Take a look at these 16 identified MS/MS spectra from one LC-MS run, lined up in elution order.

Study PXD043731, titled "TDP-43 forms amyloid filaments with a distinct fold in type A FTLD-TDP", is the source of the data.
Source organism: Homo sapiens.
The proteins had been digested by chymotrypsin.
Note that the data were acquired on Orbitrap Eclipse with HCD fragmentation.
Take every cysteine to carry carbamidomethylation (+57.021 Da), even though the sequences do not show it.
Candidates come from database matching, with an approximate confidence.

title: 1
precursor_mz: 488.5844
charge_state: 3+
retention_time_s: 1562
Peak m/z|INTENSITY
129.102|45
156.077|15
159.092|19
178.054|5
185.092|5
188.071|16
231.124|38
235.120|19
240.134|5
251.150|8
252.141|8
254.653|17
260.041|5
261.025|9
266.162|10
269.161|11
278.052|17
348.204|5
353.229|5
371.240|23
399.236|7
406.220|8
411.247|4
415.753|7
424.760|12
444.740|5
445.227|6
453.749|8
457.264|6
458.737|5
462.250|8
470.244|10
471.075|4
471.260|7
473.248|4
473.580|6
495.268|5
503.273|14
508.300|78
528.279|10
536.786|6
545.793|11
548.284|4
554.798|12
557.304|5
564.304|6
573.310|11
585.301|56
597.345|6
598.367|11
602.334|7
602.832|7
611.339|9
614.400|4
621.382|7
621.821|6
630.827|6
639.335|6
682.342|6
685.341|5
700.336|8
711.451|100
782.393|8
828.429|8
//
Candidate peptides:
1. RLEEGPPHTKNW, 0.99
Calculated mass: 1462.7317 Da
Order taken from the database: R1-E3, T9-K10, N11-W12
Fragment annotation: 159.092 imm(W), 371.240 a3, 399.236 b3, 458.737 b8 2+, 528.279 b4, 548.284 y4, 557.304 a5, 564.304 b10-H2O 2+, 573.310 b10 2+, 585.301 b5, 621.821 b11-NH3 2+, 685.341 y5, 782.393 y6

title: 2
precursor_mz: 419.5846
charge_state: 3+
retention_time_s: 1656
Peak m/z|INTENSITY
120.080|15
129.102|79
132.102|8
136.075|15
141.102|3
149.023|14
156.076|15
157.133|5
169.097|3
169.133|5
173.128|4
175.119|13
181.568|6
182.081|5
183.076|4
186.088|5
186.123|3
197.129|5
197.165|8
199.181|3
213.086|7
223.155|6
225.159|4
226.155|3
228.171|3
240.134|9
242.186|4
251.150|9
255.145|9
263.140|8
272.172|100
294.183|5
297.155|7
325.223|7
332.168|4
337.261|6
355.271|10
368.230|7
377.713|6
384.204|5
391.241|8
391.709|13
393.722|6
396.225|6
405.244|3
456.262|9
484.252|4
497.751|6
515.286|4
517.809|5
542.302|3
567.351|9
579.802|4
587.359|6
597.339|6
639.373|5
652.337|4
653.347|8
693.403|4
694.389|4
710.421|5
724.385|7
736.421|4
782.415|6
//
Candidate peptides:
1. KANVEKPVKML, 0.90
Calculated mass: 1255.7322 Da
Species: Homo sapiens
Order taken from the database: K1-E5, P7-V8
Fragment annotation: 132.102 y1, 263.140 y2, 294.183 y5 2+, 297.155 b3-NH3, 391.241 y3, 396.225 b4-NH3, 542.302 b5, 587.359 y5

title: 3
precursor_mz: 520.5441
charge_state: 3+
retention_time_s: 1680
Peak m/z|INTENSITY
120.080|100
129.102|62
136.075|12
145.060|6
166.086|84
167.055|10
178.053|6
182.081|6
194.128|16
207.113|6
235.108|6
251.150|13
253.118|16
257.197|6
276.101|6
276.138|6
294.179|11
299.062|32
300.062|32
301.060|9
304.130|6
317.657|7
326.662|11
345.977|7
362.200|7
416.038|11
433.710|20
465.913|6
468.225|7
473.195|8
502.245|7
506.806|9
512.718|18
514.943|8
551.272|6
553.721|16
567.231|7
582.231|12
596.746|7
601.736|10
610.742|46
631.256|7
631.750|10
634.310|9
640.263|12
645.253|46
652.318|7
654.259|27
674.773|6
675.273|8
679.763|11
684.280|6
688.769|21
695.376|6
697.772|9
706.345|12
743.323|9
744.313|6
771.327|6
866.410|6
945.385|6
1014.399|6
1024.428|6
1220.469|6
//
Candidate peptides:
1. SGMSDHRYGDGGSSF, 0.99
Calculated mass: 1558.6107 Da
Species: Homo sapiens
Order taken from the database: S1-G2, S4-R7, Y8-D10
Fragment annotation: 120.080 imm(F), 136.075 imm(Y), 145.060 b2, 166.086 y1, 235.108 y2-H2O, 253.118 y2, 276.101 b3, 553.721 b10 2+, 582.231 b11 2+, 601.736 b12-H2O 2+, 610.742 b12 2+, 645.253 b13-H2O 2+, 654.259 b13 2+, 688.769 b14-H2O 2+, 697.772 b14 2+, 743.323 a7, 771.327 b7, 1220.469 b12

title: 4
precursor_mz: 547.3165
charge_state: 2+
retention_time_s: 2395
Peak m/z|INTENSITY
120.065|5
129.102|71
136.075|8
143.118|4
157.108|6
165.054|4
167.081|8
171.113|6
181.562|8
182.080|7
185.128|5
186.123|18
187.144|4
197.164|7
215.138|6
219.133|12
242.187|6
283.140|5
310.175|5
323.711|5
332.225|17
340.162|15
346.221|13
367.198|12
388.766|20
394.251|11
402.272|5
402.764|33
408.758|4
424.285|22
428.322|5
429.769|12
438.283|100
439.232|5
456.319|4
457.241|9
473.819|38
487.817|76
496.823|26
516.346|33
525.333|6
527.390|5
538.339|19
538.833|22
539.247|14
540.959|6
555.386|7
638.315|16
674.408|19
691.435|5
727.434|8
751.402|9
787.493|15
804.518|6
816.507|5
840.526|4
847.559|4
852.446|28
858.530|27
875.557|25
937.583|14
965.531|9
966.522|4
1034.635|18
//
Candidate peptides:
1. KLTIVGDGKY, 0.90
Calculated mass: 1092.6179 Da
Species: Homo sapiens
Order taken from the database: G6-D7
Fragment annotation: 136.075 imm(Y), 182.080 y1, 242.187 b2, 310.175 y2, 367.198 y3, 428.322 a4, 456.319 b4, 527.390 a5, 539.247 y5, 555.386 b5, 638.315 y6, 727.434 b7, 751.402 y7, 852.446 y8, 965.531 y9

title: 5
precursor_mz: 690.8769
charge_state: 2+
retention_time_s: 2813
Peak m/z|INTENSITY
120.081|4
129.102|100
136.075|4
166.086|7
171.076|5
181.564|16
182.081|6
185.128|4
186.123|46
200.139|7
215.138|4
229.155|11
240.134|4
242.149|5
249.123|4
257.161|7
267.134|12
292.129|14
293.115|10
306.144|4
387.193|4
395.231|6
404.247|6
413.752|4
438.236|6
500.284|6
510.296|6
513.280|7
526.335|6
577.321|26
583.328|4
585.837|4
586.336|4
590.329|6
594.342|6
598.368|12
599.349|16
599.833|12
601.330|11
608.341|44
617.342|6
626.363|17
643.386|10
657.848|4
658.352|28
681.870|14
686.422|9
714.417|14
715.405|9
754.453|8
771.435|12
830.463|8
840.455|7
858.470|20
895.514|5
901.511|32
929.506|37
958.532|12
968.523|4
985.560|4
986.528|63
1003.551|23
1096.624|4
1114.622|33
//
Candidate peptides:
1. ERTITIGSAGKTF, 0.95
Calculated mass: 1379.7409 Da
Order taken from the database: R2-I4
Fragment annotation: 120.081 imm(F), 166.086 y1, 186.123 GK internal, 215.138 TI internal, 249.123 y2-H2O, 257.161 AGK internal, 267.134 y2, 395.231 y3, 500.284 b4, 583.328 b5-H2O, 599.833 b12-NH3 2+, 601.330 b5, 608.341 b12 2+, 626.363 y12 2+, 681.870 parent-H2O 2+, 686.422 a6, 714.417 b6, 771.435 b7, 840.455 b8-H2O, 858.470 b8, 901.511 a9, 929.506 b9, 958.532 a10, 968.523 b10-H2O, 986.528 b10, 1096.624 b11-H2O, 1114.622 b11

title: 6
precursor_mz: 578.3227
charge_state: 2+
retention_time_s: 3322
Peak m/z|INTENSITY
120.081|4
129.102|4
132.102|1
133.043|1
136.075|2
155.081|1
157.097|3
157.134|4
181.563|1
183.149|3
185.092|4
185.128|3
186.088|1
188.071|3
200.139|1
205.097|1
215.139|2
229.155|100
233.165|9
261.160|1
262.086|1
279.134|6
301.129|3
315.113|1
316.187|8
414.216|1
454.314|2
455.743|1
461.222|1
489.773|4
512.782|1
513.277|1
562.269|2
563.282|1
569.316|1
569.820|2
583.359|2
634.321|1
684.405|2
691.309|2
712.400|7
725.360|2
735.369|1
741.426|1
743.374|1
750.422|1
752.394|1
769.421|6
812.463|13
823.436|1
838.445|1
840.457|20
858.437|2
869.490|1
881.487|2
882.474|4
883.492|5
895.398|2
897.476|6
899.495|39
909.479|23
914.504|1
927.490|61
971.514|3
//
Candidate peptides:
1. ALLREEGASPL, 0.99
Calculated mass: 1154.6295 Da
Species: Homo sapiens
Order taken from the database: A1-L2
Fragment annotation: 132.102 y1, 157.097 SP-CO internal, 157.134 a2, 185.092 SP internal, 185.128 b2, 229.155 y2, 316.187 y3, 454.314 b4, 569.316 parent-H2O 2+, 583.359 b5, 684.405 a6, 712.400 b6, 741.426 a7, 752.394 b7-NH3, 769.421 b7, 812.463 a8, 823.436 b8-NH3, 840.457 b8, 858.437 y8, 899.495 a9, 909.479 b9-H2O, 927.490 b9, 971.514 y9

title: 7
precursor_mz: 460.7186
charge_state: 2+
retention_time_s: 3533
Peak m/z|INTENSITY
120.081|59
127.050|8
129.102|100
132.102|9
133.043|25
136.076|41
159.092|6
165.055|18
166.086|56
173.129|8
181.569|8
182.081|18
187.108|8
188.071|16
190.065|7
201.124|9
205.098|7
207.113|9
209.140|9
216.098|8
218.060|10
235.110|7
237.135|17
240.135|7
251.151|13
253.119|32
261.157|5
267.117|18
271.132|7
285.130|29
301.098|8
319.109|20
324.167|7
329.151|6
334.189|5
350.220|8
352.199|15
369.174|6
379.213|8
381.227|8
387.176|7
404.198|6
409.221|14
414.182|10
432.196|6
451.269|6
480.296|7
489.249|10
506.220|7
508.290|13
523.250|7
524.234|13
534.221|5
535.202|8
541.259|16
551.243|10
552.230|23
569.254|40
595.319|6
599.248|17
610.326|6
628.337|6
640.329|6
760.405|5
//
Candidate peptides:
1. CGTLHVSF, 0.99
Calculated mass: 919.4222 Da
Species: Homo sapiens
Order taken from the database: none
Fragment annotation: 120.081 imm(F), 133.043 a1, 166.086 y1, 190.065 a2, 218.060 b2, 235.110 y2-H2O, 253.119 y2, 285.130 b5 2+, 301.098 b3-H2O, 319.109 b3, 324.167 HVS internal, 350.220 LHV internal, 352.199 y6 2+, 369.174 b7-H2O 2+, 404.198 a4, 409.221 GTLH internal, 414.182 b4-H2O, 432.196 b4, 451.269 TLHV internal, 489.249 y4, 541.259 a5, 551.243 b5-H2O, 569.254 b5, 760.405 y7

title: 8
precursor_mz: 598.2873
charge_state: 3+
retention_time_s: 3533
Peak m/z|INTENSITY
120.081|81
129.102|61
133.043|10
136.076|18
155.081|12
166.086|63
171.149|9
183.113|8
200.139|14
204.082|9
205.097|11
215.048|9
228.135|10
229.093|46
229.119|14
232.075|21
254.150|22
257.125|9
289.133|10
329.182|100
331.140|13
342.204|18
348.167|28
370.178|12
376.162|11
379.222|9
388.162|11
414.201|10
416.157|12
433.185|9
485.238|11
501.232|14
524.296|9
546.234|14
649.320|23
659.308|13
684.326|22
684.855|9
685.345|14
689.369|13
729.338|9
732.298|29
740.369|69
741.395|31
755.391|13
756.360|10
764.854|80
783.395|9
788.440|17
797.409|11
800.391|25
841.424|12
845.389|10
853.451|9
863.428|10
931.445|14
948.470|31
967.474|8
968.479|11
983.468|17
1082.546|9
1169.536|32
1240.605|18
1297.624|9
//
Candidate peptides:
1. ACKGEGEICVRGPNVF, 0.99
Calculated mass: 1791.8396 Da
Species: Homo sapiens
Order taken from the database: A1-C2, K3-E5, G6-E7, R11-G12, P13-N14
Fragment annotation: 120.081 imm(F), 133.043 imm(C(cam)), 166.086 y1, 204.082 a2, 232.075 b2, 546.234 b5, 659.308 b12 2+, 689.369 y6, 732.298 b7, 764.854 b14 2+, 788.440 y7, 845.389 b8, 931.445 y8-NH3, 948.470 y8

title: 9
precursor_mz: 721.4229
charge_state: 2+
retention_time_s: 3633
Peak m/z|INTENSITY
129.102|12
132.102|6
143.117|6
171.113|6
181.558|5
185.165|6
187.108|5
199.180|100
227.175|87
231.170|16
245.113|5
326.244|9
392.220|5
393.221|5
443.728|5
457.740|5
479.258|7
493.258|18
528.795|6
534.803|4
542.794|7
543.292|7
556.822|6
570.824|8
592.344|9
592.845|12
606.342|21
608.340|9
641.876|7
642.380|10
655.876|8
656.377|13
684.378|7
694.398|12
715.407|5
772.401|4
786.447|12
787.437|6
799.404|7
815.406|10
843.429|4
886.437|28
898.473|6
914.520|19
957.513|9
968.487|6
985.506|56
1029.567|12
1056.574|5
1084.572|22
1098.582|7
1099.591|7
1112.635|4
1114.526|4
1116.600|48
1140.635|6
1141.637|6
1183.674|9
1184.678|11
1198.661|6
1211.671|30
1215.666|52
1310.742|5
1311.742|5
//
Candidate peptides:
1. LIVSDKARDAAAVL, 0.99
Calculated mass: 1440.8300 Da
Species: Homo sapiens
Order taken from the database: D5-K6, R8-A11
Fragment annotation: 132.102 y1, 143.117 AV-CO internal, 171.113 AV internal, 187.108 VS internal, 199.180 a2, 227.175 b2, 231.170 y2, 326.244 b3, 570.824 b11 2+, 606.342 b12 2+, 608.340 y12 2+, 655.876 b13 2+, 656.377 b13 2+ 13C, 715.407 y7, 786.447 y8, 1029.567 y10, 1098.582 y11-H2O, 1099.591 y11-H2O 13C, 1112.635 a11, 1116.600 y11, 1140.635 b11, 1141.637 b11 13C, 1183.674 a12, 1184.678 a12 13C, 1211.671 b12, 1215.666 y12, 1310.742 b13, 1311.742 b13 13C

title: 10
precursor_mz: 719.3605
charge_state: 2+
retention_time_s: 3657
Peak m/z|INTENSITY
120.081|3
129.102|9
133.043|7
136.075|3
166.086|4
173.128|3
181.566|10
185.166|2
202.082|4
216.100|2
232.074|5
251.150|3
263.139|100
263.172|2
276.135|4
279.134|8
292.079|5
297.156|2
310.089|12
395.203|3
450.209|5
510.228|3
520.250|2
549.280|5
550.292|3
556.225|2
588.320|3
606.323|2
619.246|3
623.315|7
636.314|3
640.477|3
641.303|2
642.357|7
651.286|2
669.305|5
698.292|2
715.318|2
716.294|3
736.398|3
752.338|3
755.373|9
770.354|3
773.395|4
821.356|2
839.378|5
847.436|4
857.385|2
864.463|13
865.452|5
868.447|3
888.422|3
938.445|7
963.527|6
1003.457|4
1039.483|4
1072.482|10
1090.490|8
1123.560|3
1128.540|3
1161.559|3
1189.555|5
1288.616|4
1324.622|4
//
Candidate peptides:
1. LSNCVQIIDRGY, 0.90
Calculated mass: 1436.7082 Da
Species: Homo sapiens
Order taken from the database: S2-N3, R10-Y12
Fragment annotation: 133.043 imm(C(cam)), 136.075 imm(Y), 173.128 a2, 297.156 b3-H2O, 395.203 y3, 510.228 y4, 623.315 y5, 736.398 y6, 847.436 y7-NH3, 864.463 y7, 963.527 y8, 1123.560 y9, 1324.622 y11

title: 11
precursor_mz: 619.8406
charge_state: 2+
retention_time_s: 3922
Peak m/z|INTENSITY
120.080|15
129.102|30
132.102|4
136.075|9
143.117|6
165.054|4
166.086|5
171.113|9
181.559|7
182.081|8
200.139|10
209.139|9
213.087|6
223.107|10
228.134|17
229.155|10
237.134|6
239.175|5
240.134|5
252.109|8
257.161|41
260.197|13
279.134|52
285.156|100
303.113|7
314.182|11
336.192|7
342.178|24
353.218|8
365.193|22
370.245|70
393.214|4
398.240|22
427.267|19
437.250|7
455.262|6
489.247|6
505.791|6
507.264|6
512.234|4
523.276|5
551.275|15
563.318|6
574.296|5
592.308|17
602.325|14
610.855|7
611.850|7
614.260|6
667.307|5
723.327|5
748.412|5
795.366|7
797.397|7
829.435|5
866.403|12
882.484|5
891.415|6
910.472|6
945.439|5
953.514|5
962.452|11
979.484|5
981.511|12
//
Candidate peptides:
1. HVDDSLQAIKL, 0.90
Calculated mass: 1237.6667 Da
Species: Homo sapiens
Order taken from the database: H1-V2, D3-L6
Fragment annotation: 132.102 y1, 209.139 a2, 237.134 b2, 260.197 y2, 667.307 b6, 795.366 b7, 866.403 b8, 962.452 b9-NH3, 979.484 b9

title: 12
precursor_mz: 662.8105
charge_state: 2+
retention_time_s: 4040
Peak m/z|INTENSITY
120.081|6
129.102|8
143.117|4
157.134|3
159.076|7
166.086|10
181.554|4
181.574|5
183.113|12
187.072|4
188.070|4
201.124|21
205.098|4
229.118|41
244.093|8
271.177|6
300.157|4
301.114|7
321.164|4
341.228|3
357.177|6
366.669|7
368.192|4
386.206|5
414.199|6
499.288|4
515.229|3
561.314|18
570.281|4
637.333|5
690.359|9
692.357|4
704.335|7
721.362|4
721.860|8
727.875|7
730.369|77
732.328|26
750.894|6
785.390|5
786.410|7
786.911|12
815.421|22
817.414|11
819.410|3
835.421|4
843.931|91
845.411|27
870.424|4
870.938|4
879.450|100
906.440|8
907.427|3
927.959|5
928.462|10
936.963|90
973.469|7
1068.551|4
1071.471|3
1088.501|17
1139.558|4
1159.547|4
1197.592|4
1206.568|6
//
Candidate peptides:
1. RLACCALQDAF, 0.90
Calculated mass: 1323.6064 Da
Species: Homo sapiens
Order taken from the database: R1-A3, C4-A6
Fragment annotation: 120.081 imm(F), 166.086 y1, 341.228 b3, 366.669 b6 2+, 414.199 b7-H2O 2+, 704.335 a6, 732.328 b6, 817.414 a7, 845.411 b7, 973.469 b8, 1071.471 b9-NH3, 1088.501 b9, 1159.547 b10
Apparently also in the isolation window: LDAGGIPRTAQSEETRVW, 3+, precursor 662.67. Ions: 205.098 y1, 229.118 b2, 300.157 b3, 357.177 b4, 561.314 y4, 690.359 y5

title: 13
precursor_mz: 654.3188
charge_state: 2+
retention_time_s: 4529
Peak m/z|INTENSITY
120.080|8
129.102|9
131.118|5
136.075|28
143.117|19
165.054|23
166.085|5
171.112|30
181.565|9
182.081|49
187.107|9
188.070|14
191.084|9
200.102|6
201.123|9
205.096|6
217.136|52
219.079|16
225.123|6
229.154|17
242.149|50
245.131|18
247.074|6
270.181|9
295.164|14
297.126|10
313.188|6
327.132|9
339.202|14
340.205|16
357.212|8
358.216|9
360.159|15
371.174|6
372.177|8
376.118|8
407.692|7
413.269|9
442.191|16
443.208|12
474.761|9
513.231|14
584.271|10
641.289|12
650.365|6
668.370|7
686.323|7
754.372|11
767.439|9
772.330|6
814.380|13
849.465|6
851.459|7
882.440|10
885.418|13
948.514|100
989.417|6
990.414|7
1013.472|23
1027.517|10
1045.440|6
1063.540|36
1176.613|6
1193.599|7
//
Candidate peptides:
1. LQMPSEQAAGLY, 0.99
Calculated mass: 1306.6227 Da
Species: Homo sapiens
Order taken from the database: L1-Q2, M3-E6, A9-G10
Fragment annotation: 136.075 imm(Y), 182.081 y1, 200.102 AAG internal, 225.123 b2-NH3, 242.149 b2, 295.164 y2, 313.188 AAGL internal, 442.191 PSEQ internal, 513.231 PSEQA internal, 584.271 PSEQAA internal, 686.323 b6, 814.380 b7, 885.418 b8, 1013.472 b10
Apparently also in the isolation window: MLDPAERITVY, 2+, precursor 654.34. Ions: 245.131 b2, 360.159 b3, 851.459 y7, 948.514 y8, 1063.540 y9

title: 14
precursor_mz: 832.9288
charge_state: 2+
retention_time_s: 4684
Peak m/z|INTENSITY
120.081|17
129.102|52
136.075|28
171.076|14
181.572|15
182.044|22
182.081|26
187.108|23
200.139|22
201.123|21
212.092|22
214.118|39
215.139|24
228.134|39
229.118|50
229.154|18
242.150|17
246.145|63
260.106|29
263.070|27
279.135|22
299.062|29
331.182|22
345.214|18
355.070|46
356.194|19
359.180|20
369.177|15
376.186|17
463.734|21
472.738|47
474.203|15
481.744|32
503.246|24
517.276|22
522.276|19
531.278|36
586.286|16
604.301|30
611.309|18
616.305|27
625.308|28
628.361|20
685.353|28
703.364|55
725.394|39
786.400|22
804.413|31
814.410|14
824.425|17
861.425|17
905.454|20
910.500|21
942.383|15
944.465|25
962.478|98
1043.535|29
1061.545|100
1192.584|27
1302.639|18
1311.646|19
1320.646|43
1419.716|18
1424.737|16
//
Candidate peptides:
1. TGTKDTVTTGVMGAVNL, 0.99
Calculated mass: 1663.8451 Da
Species: Homo sapiens
Order taken from the database: T1-D5, N16-L17
Fragment annotation: 201.123 TV internal, 214.118 VN internal, 228.134 y2-H2O, 229.118 y2-NH3, 246.145 y2, 260.106 MGA internal, 345.214 y3, 472.738 b10-H2O 2+, 481.744 b10 2+, 503.246 b5, 522.276 b11-H2O 2+, 531.278 b11 2+, 586.286 b6-H2O, 604.301 b6, 616.305 b13-H2O 2+, 625.308 b13 2+, 685.353 b7-H2O, 703.364 b7, 786.400 b8-H2O, 804.413 b8, 824.425 parent-NH3 2+, 905.454 b9, 944.465 b10-H2O, 962.478 b10, 1043.535 b11-H2O, 1061.545 b11, 1192.584 b12, 1302.639 b14-H2O, 1320.646 b14, 1419.716 b15

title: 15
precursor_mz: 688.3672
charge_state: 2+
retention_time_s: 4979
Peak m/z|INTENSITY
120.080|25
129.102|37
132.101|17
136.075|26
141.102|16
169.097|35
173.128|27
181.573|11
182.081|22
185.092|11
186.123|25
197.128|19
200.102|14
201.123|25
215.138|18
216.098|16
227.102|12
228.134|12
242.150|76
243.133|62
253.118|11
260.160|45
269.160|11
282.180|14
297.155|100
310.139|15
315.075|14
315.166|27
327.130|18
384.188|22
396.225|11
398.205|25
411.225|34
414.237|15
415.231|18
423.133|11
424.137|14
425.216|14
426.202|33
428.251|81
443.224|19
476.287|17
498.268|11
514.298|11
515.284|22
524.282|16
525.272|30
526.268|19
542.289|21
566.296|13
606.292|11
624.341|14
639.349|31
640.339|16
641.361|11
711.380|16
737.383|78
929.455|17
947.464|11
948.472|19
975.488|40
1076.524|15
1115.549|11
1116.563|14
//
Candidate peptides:
1. TVKFYPPDPAQL, 0.99
Calculated mass: 1374.7184 Da
Species: Homo sapiens
Order taken from the database: T1-V2, K3-F4, P6-D8, P9-A10
Fragment annotation: 120.080 imm(F), 132.101 y1, 136.075 imm(Y), 173.128 a2, 201.123 b2, 242.150 y2-H2O, 243.133 y2-NH3, 260.160 y2, 297.155 PAQ internal, 310.139 PPD internal, 411.225 y4-NH3, 428.251 y4, 476.287 b4, 525.272 y5-H2O, 639.349 b5, 737.383 y7, 948.472 b8, 1116.563 b10

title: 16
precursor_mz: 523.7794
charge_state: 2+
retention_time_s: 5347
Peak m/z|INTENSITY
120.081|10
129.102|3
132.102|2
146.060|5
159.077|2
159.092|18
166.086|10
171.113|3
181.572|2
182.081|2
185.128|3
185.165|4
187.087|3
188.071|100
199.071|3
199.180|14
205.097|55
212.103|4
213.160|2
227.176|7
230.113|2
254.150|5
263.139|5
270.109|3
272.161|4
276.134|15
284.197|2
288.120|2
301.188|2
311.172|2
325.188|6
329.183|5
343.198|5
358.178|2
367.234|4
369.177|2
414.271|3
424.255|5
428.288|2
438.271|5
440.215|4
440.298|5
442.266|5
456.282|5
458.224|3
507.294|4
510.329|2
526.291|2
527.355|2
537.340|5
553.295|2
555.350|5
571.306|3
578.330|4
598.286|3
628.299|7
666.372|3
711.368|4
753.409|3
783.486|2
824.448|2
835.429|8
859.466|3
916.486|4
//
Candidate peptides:
1. LLGTAVESAW, 0.99
Calculated mass: 1045.5444 Da
Species: Homo sapiens
Order taken from the database: T4-A5, E7-S8
Fragment annotation: 159.092 imm(W), 187.087 y1-H2O, 199.180 a2, 205.097 y1, 212.103 GTA-H2O internal, 227.176 b2, 230.113 GTA internal, 254.150 LGT-H2O internal, 270.109 ESA-H2O internal, 272.161 LGT internal, 276.134 y2, 284.197 b3, 288.120 ESA internal, 329.183 GTAV internal, 343.198 LGTA internal, 367.234 b4-H2O, 428.288 a5, 438.271 b5-H2O, 456.282 b5, 527.355 a6, 537.340 b6-H2O, 555.350 b6, 753.409 b8-H2O, 824.448 b9-H2O